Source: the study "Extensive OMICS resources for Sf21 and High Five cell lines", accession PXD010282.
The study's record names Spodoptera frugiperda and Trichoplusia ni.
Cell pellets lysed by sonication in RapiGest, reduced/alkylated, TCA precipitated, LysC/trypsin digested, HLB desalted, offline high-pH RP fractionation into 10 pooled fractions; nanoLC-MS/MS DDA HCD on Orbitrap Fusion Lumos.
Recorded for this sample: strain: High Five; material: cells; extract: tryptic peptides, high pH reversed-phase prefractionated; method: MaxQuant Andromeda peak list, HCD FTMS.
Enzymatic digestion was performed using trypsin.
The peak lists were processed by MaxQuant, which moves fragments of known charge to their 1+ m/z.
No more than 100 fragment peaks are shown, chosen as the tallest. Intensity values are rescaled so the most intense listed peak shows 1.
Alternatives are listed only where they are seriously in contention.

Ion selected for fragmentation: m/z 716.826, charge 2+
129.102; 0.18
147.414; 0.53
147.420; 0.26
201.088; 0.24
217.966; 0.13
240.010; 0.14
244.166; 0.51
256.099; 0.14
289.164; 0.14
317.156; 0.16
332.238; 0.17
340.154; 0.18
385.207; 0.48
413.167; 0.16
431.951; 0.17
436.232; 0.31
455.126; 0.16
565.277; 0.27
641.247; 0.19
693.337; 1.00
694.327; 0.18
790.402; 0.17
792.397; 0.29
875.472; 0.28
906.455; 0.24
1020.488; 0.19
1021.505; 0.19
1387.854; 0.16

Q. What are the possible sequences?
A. (pyro)-QTAENNVQEFNR, very strong

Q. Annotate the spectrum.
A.
y2	289.164
y3	436.232
y4	565.277
y5	693.337
y6	792.397
y7	906.455
y8	1020.488
b4	413.167
b6	641.247

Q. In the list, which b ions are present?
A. b4 and b6.

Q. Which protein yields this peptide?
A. Sphingomyelin phosphodiesterase 4 isoform X1 (LOC113506064, A0A7E5WV62, Trichoplusia ni), residues 532 to 543.